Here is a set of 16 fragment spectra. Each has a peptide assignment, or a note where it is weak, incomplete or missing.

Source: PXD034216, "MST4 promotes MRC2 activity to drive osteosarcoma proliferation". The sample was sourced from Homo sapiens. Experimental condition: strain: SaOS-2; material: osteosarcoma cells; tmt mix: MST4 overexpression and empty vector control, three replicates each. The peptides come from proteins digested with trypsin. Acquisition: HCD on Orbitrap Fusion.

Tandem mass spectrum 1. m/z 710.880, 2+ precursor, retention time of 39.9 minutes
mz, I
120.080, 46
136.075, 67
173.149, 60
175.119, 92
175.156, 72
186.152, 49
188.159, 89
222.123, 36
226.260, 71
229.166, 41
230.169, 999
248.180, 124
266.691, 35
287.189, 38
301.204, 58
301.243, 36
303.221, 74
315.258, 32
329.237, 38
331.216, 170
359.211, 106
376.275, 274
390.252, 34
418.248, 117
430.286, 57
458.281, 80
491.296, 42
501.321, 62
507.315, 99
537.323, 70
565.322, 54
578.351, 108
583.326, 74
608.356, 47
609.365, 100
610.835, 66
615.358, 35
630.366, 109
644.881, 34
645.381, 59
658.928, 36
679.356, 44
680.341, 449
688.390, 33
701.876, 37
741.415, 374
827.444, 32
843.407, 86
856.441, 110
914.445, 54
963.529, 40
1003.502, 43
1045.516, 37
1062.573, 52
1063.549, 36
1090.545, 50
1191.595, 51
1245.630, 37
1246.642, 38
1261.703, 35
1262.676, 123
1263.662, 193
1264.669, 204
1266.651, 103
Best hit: (+229.16)-TSFN(+0.98)YAMK(+229.16) [very high, 99%]
Calculated mass: 1419.7474 Da
Backbone bonds with an ion: 7 of 7
Protein: NAD(P)H dehydrogenase [quinone] 1 (NQO1, P15559)
Position in protein: 16-23
Taxon: Homo sapiens
Interpreted peaks:
* 230.169 = tag ion
* 680.341 = b4
* 741.415 = y4
* 376.275 = y1
* 331.216 = b1
* 418.248 = b2
* 856.441 = y5
* 578.351 = y3
* 507.315 = y2
* 843.407 = b5
* 303.221 = a1
* 537.323 = a3
* 136.075 = imm Y
* 914.445 = b6
* 565.322 = b3
* 1090.545 = y7
* 120.080 = imm F
* 1003.502 = y6
* 701.876 = p-H2O++
* 390.252 = a2

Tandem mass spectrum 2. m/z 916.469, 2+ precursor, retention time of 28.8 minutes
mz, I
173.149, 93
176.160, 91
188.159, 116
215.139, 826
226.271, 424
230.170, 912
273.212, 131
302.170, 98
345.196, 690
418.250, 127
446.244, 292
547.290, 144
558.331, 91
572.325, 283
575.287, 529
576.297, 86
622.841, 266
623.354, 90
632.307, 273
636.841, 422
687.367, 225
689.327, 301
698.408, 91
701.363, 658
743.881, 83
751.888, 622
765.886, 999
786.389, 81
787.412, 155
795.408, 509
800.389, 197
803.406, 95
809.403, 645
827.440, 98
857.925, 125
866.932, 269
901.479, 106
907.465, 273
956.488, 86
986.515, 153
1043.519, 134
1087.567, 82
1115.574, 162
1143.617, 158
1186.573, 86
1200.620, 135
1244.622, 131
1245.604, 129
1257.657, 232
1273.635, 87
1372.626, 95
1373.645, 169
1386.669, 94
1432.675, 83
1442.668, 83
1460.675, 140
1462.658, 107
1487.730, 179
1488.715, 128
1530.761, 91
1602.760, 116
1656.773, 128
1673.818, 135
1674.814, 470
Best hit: no peptide assigned

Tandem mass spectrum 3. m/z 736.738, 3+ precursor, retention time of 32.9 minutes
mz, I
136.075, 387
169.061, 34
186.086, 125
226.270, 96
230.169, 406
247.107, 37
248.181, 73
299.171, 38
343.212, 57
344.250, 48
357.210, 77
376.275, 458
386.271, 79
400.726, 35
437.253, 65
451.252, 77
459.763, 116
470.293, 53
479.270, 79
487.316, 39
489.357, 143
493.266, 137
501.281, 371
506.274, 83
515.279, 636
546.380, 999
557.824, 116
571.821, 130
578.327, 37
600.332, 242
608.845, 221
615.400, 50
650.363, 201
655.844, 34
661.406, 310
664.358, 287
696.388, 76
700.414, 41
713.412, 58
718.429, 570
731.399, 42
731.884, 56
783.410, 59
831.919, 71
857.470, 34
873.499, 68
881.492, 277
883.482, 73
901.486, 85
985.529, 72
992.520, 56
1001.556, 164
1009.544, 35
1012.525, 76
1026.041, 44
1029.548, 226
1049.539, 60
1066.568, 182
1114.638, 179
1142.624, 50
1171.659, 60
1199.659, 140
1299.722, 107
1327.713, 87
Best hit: (+229.16)-RTPESTQIGQYGN(+0.98)GLK(+229.16) [very high, 99%]
Calculated mass: 2207.1952 Da
Backbone bonds with an ion: 14 of 15
Protein: ATPase MORC2 (MORC2, Q9Y6X9)
Position in protein: 90-105
Taxon: Homo sapiens
Interpreted peaks:
* 546.380 = y3
* 515.279 = b7++
* 718.429 = y5
* 376.275 = y1
* 230.169 = tag ion
* 136.075 = imm Y
* 661.406 = y4
* 664.358 = b10++
* 881.492 = y6
* 600.332 = b9++
* 1029.548 = b7
* 1066.568 = y8
* 1114.638 = a8
* 1001.556 = a7
* 489.357 = y2
* 1199.659 = b9
* 571.821 = b8++
* 186.086 = GQ internal
* 1299.722 = a10
* 1327.713 = b10
* 901.486 = b6
* 506.274 = b7-H2O++
* 386.271 = b1
* 451.252 = b6++
* 357.210 = b4++
* 1012.525 = b7-NH3
* 696.388 = b4-NH3
* 883.482 = b6-H2O
* 831.919 = b13++
* 873.499 = a6
* 1049.539 = y8-NH3
* 1171.659 = a9
* 783.410 = b5-NH3
* 713.412 = b4
* 992.520 = y7-NH3
* 470.293 = b2-NH3
* 1142.624 = b8
* 487.316 = b2
* 299.171 = QIG internal
* 400.726 = b5++
* 1009.544 = y7
* 655.844 = b10-NH3++

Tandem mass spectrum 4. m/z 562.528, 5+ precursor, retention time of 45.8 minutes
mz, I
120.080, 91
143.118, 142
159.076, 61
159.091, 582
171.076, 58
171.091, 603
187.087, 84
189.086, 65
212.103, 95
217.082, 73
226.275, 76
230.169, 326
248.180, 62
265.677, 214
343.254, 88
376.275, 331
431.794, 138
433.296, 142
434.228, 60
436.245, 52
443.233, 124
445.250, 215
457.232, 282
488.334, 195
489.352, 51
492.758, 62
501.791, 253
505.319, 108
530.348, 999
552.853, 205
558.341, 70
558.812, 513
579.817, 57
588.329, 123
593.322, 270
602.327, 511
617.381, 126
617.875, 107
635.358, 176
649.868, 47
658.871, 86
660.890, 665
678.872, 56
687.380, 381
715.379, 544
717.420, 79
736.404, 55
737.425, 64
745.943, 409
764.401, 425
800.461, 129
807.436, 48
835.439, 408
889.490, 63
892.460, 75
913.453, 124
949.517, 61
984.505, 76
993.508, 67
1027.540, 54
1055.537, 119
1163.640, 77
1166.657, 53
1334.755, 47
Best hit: (+229.16)-RTTEATLNSLGISEELK(+229.16)EK(+229.16) at M+2 [very high, 99%]
Calculated mass: 2805.6056 Da
Backbone bonds with an ion: 13 of 18
Protein: Tyrosine-protein kinase receptor UFO (AXL, P30530)
Position in protein: 507-525
Taxon: Homo sapiens
Interpreted peaks:
* 660.890 = y7++
* 558.812 = b8++
* 602.327 = b9++
* 745.943 = y9++
* 687.380 = b11++
* 376.275 = y1
* 230.169 = tag ion
* 593.322 = b9-H2O++
* 501.791 = b7++
* 445.250 = b6++
* 552.853 = y5++
* 488.334 = y4++
* 431.794 = y3++
* 617.381 = y6++
* 505.319 = y2
* 658.871 = b10++
* 737.425 = y9-NH3++
* 889.490 = b6
* 678.872 = b11-NH3++
* 436.245 = b6-H2O++
* 649.868 = b10-H2O++

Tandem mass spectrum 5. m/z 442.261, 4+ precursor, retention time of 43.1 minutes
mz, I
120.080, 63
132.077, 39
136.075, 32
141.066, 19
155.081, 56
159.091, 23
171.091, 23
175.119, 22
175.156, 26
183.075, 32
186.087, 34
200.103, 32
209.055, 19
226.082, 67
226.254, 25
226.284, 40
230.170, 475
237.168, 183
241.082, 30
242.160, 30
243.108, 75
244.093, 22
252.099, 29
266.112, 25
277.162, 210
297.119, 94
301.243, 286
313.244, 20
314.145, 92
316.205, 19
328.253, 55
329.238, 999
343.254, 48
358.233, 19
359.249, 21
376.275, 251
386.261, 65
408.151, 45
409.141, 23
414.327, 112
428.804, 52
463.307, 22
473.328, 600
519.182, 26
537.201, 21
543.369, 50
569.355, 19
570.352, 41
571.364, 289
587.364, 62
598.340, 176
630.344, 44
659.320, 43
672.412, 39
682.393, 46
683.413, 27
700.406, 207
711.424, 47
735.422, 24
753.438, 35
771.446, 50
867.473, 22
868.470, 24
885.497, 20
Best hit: unknown

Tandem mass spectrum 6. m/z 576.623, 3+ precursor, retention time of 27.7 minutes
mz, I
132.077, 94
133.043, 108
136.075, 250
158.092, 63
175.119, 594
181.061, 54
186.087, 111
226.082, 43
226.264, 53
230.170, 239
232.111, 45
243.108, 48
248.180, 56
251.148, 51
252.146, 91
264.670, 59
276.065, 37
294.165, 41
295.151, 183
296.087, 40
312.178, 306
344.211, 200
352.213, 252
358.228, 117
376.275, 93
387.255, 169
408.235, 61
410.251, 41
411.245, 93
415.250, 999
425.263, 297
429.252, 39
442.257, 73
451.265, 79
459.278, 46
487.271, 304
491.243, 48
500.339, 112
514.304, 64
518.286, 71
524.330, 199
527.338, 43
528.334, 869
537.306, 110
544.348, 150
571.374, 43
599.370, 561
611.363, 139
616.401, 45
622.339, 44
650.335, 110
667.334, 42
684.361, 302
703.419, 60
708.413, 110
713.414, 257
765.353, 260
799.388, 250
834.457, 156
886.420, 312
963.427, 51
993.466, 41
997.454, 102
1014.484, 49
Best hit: (+229.16)-QEYDES(-18.01)GPSIVHR [high, 85%]
Calculated mass: 1726.8478 Da
Backbone bonds with an ion: 12 of 12
Interpreted peaks:
* 175.119 = y1
* 312.178 = y2
* 487.271 = b2
* 765.353 = b4
* 136.075 = imm Y
* 230.170 = tag ion
* 524.330 = y4
* 295.151 = y2-NH3
* 834.457 = y8
* 611.363 = y5
* 358.228 = b1
* 650.335 = b3
* 708.413 = y6
* 411.245 = y3
* 158.092 = y1-NH3
* 963.427 = b6
* 459.278 = a2
* 622.339 = a3
* 294.165 = y2-H2O

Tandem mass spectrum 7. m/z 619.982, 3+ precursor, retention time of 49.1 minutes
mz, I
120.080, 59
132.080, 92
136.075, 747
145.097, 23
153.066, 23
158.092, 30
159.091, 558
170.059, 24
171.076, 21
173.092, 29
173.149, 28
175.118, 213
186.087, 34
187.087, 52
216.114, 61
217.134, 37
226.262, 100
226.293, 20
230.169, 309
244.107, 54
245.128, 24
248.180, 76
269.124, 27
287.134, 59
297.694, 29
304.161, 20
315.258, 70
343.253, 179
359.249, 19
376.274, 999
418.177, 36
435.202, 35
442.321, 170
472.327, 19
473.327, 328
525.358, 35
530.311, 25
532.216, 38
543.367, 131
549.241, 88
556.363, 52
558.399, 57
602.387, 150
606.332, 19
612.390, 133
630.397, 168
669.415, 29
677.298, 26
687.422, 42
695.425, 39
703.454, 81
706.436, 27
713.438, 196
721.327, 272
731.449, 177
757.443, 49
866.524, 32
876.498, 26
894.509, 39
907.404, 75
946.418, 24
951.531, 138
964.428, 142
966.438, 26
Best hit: (+229.16)-IVTSTYGWTANMER [very high, 99%]
Calculated mass: 1856.9294 Da
Backbone bonds with an ion: 12 of 13
Cleavage: one end was not made by the enzyme
Interpreted peaks:
* 136.075 = imm Y
* 159.091 = imm W
* 230.169 = tag ion
* 721.327 = y6
* 175.118 = y1
* 713.438 = b5-H2O
* 343.253 = b1
* 731.449 = b5
* 442.321 = b2
* 630.397 = b4
* 964.428 = y8
* 951.531 = b7
* 612.390 = b4-H2O
* 543.367 = b3
* 549.241 = y4
* 703.454 = a5
* 907.404 = y7
* 315.258 = a1
* 216.114 = GW-CO internal
* 287.134 = y2-NH3
* 244.107 = GW internal
* 894.509 = b6
* 532.216 = y4-NH3
* 418.177 = y3-NH3
* 525.358 = b3-H2O
* 435.202 = y3
* 186.087 = AN internal
* 158.092 = y1-NH3
* 173.092 = TA internal
* 876.498 = b6-H2O
* 946.418 = y8-H2O
* 145.097 = TA-CO internal
* 304.161 = y2

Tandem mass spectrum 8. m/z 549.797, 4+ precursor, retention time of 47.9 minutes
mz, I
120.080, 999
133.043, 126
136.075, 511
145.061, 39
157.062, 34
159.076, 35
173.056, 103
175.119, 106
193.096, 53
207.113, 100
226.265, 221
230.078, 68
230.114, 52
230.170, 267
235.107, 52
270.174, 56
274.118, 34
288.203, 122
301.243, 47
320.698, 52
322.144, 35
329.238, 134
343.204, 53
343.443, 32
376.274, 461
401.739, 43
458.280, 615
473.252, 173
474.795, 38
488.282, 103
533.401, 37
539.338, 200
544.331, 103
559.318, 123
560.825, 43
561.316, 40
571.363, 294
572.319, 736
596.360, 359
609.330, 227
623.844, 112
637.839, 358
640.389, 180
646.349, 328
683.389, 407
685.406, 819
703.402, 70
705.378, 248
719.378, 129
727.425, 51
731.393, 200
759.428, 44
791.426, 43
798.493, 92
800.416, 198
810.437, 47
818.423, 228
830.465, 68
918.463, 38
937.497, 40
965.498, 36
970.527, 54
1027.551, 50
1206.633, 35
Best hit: (+229.16)-VFDK(+229.16)DGN(-17.03)GYISAAELR [moderate, 75%]
Interpreted peaks:
* 120.080 = imm F
* 136.075 = imm Y
* 637.839 = b8++
* 646.349 = y6
* 230.170 = tag ion
* 609.330 = b7++
* 329.238 = b1
* 719.378 = b9++
* 559.318 = y5
* 288.203 = y2
* 175.119 = y1
* 488.282 = y4
* 230.114 = SAA internal
* 301.243 = a1
* 759.428 = y7
* 560.825 = b6++
* 474.795 = b4++

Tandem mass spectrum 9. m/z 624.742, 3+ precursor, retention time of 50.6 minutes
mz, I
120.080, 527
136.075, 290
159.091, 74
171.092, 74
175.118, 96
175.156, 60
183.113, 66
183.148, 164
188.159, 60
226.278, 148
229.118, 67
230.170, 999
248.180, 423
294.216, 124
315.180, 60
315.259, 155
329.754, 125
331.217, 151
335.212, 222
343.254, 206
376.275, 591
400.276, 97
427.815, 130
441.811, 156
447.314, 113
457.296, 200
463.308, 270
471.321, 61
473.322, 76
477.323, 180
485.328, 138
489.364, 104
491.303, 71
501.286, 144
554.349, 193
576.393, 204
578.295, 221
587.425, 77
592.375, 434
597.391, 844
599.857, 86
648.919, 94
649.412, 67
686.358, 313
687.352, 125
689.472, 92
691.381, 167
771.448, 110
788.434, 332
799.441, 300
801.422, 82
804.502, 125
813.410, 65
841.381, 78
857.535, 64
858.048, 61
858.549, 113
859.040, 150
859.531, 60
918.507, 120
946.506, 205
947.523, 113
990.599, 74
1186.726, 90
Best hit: (+229.16)-K(+229.16)VPVSVN(+0.98)LLSK(+229.16) [very high, 99%]
Calculated mass: 1871.2064 Da
Backbone bonds with an ion: 9 of 10
Protein: Ribosomal L1 domain-containing protein 1 (RSL1D1, O76021)
Position in protein: 178-188
Taxon: Homo sapiens
Interpreted peaks:
* 230.170 = tag ion
* 376.275 = y1
* 592.375 = b7++
* 463.308 = y2
* 576.393 = y3
* 441.811 = b4++
* 485.328 = b5++
* 804.502 = y5
* 294.216 = b1++
* 648.919 = b8++
* 689.472 = y4
* 1186.726 = y9
* 587.425 = b1
* 990.599 = y7

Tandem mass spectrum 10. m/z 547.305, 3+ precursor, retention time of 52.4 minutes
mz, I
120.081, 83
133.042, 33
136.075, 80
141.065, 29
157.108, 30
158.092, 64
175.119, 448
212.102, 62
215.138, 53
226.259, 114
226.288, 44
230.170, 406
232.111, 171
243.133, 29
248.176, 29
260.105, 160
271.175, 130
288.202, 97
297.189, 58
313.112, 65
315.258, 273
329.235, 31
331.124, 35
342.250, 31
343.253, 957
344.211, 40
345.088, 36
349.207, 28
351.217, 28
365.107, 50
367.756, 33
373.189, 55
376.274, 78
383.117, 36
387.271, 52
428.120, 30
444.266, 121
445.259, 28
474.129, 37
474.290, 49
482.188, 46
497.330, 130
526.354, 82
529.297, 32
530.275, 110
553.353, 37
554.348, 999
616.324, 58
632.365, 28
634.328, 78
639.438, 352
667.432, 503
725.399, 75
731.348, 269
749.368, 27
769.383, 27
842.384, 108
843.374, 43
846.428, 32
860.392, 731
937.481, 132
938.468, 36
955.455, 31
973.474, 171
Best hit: (+229.16)-IPGGIIED(-18.01)SC(+57.02)VLR [low, 50%] / (+229.16)-IPGGIIEDS(-18.01)C(+57.02)VLR [very low, 30%] / (+229.16)-IPGGIIE(-18.01)DSC(+57.02)VLR [very low, 10%]
These differ only in where the modification sits.
Protein: T-complex protein 1 subunit gamma (CCT3, P49368)
Position in protein: 204-216
Taxon: Homo sapiens
Interpreted peaks for the first candidate:
* 554.348 = b4
* 343.253 = b1
* 860.392 = y7
* 667.432 = b5
* 175.119 = y1
* 230.170 = tag ion
* 639.438 = a5
* 315.258 = a1
* 731.348 = y6
* 973.474 = y8
* 232.111 = C(+57.02)V-CO internal
* 260.105 = C(+57.02)V internal
* 497.330 = b3
* 271.175 = y2-NH3
* 530.275 = y4-NH3
* 842.384 = y7-H2O
* 288.202 = y2
* 526.354 = a4
* 634.328 = y5
* 158.092 = y1-NH3
* 212.102 = PGG internal
* 616.324 = y5-H2O
* 373.189 = C(+57.02)VL internal
* 215.138 = IE-CO internal
* 387.271 = y3
* 474.129 = ED(-18.01)SC(+57.02) internal
* 345.088 = D(-18.01)SC(+57.02) internal
* 133.042 = imm C(cam)
* 955.455 = y8-H2O
* 157.108 = y1-H2O
* 243.133 = IE internal

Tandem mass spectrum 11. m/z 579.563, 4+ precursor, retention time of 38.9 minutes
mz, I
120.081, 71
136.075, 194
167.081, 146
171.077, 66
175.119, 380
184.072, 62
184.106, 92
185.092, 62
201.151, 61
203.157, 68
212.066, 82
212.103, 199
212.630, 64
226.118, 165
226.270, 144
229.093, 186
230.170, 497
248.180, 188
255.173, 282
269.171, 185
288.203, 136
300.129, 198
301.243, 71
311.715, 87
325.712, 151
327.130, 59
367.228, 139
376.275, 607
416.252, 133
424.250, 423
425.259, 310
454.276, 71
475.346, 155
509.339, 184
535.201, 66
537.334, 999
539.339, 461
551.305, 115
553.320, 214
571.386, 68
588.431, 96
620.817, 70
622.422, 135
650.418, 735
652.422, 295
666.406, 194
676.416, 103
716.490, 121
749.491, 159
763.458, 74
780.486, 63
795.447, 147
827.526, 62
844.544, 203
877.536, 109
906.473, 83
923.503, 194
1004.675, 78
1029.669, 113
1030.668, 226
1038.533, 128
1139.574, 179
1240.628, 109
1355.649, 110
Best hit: (+229.16)-HGLLVPNN(+0.98)TTDQELQHIR [high, 85%] / (+229.16)-HGLLVPN(+0.98)NTTDQELQHIR [very low, 10%]
These differ only in where the modification sits.
Calculated mass: 2314.2232 Da
Backbone bonds with an ion: 16 of 17
Protein: Eukaryotic translation initiation factor 6 (EIF6, P56537)
Position in protein: 68-85
Taxon: Homo sapiens
Interpreted peaks for the first candidate:
* 537.334 = b3
* 650.418 = b4
* 230.170 = tag ion
* 424.250 = b2
* 175.119 = y1
* 425.259 = y3
* 553.320 = y4
* 212.103 = PN internal
* 666.406 = y5
* 923.503 = y7
* 269.171 = b3++
* 509.339 = a3
* 1139.574 = y9
* 749.491 = b5
* 325.712 = b4++
* 795.447 = y6
* 367.228 = b1
* 288.203 = y2
* 622.422 = a4
* 1038.533 = y8
* 1355.649 = y11
* 1240.628 = y10
* 184.106 = PN-CO internal
* 906.473 = y7-NH3
* 620.817 = y10++
* 212.630 = b2++
* 327.130 = PNN(+0.98) internal

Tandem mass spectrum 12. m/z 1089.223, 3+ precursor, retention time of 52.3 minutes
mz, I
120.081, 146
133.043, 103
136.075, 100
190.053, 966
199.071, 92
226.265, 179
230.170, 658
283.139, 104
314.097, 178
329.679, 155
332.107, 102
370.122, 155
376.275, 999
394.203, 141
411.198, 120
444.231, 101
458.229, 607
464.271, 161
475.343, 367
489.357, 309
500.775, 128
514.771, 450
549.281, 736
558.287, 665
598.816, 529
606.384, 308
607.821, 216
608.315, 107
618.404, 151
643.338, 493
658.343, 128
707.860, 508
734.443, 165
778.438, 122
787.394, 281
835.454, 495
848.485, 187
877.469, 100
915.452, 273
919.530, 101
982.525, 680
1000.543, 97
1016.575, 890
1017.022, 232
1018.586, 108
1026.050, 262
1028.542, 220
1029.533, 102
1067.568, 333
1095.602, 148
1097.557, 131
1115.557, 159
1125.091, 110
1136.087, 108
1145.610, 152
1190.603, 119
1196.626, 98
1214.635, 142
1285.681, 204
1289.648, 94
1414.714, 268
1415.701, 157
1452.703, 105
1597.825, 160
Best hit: (+229.16)-AYH(+57.02)EQLSVAEITNAC(+57.02)FEPANQMVK(+229.16) [high, 90%]
Calculated mass: 3264.6313 Da
Backbone bonds with an ion: 18 of 23
Interpreted peaks:
* 376.275 = y1
* 1016.575 = y7
* 549.281 = b7-H2O++
* 558.287 = b7++
* 230.170 = tag ion
* 458.229 = b5++
* 598.816 = b8-H2O++
* 707.860 = b10++
* 643.338 = b9++
* 514.771 = b6++
* 475.343 = y2
* 606.384 = y3
* 787.394 = b4
* 915.452 = b5
* 1414.714 = b10
* 1028.542 = b6
* 607.821 = b8++
* 1285.681 = b9
* 848.485 = y5
* 734.443 = y4
* 464.271 = b2
* 1115.557 = b7
* 329.679 = b3++
* 1145.610 = y8
* 120.081 = imm F
* 1214.635 = b8
* 394.203 = b4++
* 1097.557 = b7-H2O
* 658.343 = b3
* 411.198 = PANQ internal
* 1452.703 = y10
* 283.139 = PAN internal
* 133.043 = imm C(cam)
* 919.530 = y6
* 136.075 = imm Y
* 1196.626 = b8-H2O
* 1000.543 = a6

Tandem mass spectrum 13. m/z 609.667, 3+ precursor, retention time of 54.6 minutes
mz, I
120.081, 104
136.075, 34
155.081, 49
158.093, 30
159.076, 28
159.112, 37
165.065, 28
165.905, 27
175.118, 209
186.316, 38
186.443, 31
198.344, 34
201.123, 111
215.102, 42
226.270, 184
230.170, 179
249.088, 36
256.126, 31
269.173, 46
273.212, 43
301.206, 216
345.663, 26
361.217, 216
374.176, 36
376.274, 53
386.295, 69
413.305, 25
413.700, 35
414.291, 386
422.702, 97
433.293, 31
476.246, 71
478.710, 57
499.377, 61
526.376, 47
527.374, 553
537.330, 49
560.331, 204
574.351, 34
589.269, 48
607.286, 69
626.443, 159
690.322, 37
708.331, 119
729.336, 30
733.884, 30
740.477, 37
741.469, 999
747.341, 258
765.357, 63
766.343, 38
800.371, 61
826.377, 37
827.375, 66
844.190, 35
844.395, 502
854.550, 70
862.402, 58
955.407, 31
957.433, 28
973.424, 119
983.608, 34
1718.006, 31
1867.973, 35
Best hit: unknown

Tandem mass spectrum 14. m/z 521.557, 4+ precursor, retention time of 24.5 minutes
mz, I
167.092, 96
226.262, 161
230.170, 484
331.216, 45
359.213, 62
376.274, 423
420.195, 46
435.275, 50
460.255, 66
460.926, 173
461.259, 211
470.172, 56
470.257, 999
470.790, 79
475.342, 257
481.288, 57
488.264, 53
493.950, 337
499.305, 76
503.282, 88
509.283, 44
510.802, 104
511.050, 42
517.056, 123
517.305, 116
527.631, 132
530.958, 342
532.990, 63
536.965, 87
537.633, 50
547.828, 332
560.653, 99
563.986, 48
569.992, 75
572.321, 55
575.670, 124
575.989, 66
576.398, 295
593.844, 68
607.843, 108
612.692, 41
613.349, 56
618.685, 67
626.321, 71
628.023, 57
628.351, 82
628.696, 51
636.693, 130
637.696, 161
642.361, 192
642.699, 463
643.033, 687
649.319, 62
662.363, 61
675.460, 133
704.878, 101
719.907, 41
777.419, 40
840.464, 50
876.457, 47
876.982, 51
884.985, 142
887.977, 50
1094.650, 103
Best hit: (+229.16)-EESGK(+229.16)PGAH(+57.02)VTVK(+229.16) [high, 90%]
Calculated mass: 2082.2042 Da
Backbone bonds with an ion: 10 of 12
Protein: Heterogeneous nuclear ribonucleoproteins A2/B1 (HNRNPA2B1, P22626)
Position in protein: 100-112
Taxon: Homo sapiens
Interpreted peaks:
* 470.257 = b9+++
* 230.170 = tag ion
* 376.274 = y1
* 547.828 = y8++
* 576.398 = y3
* 475.342 = y2
* 675.460 = y4
* 575.670 = y12+++
* 517.056 = p-H2O++++
* 517.305 = p-NH3++++
* 607.843 = b8++
* 1094.650 = y8
* 704.878 = b9++
* 503.282 = b10+++
* 536.965 = b11+++
* 470.790 = y6++
* 499.305 = y7++
* 569.992 = b12+++
* 460.255 = a2
* 359.213 = b1
* 572.321 = b7++
* 488.264 = b2
* 435.275 = y5++
* 420.195 = PGAH(+57.02) internal
* 331.216 = a1

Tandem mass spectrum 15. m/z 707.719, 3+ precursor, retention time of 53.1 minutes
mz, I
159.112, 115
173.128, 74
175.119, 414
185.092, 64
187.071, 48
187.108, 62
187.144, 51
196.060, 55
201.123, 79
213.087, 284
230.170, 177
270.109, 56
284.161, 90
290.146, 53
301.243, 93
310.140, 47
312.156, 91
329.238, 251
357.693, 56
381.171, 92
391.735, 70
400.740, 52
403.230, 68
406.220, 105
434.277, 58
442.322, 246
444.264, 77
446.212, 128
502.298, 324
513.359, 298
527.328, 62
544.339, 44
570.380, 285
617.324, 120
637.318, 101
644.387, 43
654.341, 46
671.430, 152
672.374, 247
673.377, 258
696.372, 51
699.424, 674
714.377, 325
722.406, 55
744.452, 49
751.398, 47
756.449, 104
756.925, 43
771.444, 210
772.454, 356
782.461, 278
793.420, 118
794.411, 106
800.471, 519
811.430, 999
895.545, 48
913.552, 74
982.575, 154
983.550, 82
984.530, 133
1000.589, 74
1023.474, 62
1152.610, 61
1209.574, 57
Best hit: unknown

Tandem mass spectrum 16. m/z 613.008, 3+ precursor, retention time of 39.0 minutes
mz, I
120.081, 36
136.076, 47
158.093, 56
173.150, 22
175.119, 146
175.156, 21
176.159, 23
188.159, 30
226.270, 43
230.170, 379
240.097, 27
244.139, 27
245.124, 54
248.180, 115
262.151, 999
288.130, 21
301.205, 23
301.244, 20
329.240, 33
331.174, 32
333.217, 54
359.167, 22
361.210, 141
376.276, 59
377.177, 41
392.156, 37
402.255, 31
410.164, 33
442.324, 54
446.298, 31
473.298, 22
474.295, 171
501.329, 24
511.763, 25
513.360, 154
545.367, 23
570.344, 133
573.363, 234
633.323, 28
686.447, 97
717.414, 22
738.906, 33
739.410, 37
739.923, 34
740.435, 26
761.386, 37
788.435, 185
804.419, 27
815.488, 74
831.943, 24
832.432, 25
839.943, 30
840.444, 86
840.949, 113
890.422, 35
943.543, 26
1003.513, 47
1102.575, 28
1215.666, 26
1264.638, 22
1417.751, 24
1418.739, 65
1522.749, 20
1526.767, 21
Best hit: (+229.16)-MLVIEQC(+57.02)K(+229.16)N(+0.98)SR [very high, 99%]
Calculated mass: 1836.0003 Da
Backbone bonds with an ion: 9 of 10
Protein: T-complex protein 1 subunit epsilon (CCT5, P48643)
Position in protein: 371-381
Taxon: Homo sapiens
Interpreted peaks:
* 262.151 = y2
* 230.170 = tag ion
* 573.363 = b3
* 788.435 = b9++
* 474.295 = b2
* 175.119 = y1
* 361.210 = b1
* 686.447 = b4
* 815.488 = b5
* 158.093 = y1-NH3
* 333.217 = a1
* 245.124 = y2-NH3
* 377.177 = y3
* 739.410 = y10++ isotope
* 738.906 = y10++
* 446.298 = a2
* 633.323 = C(+57.02)K(+229.16)N(+0.98) internal
* 244.139 = y2-H2O
* 943.543 = b6
* 511.763 = y6++
* 831.943 = b10++
* 545.367 = a3
* 717.414 = y4-NH3
* 359.167 = y3-H2O